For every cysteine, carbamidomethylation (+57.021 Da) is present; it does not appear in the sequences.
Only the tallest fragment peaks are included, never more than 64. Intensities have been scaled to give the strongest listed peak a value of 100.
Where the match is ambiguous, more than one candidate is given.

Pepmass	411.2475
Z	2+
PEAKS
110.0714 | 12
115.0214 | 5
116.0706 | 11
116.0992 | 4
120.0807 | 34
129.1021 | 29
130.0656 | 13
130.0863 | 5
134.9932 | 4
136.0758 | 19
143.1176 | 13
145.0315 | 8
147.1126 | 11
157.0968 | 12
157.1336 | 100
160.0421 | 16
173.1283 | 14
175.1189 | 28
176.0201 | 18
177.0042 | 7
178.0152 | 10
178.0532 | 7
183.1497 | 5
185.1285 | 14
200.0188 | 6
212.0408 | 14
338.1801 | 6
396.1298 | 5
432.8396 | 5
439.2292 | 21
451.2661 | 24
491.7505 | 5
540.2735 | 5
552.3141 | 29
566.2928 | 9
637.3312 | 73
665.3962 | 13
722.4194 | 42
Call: VGLLTYR
Confidence: 0.99
Could also be: none found
Molecular formula: C38H64N10O10
Calculated mass: 820.4807 Da
Error: -0.3 ppm
Intensity explained: 30%
Cleavages seen: 6 of 6
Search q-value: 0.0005
Neutral mass: 820.480 Da
Fragment annotation:
mz,ion
722.4194,y6+
552.3141,y4+
129.1021,a2+
175.1189,y1+
439.2292,y3+
136.0758,imm(Y)
665.3962,y5+
157.0968,b2+
338.1801,y2+

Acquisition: Digestion: trypsin. What were the spectra measured on? Orbitrap Fusion. Charge deconvolution was applied to those fragments whose charge was readable.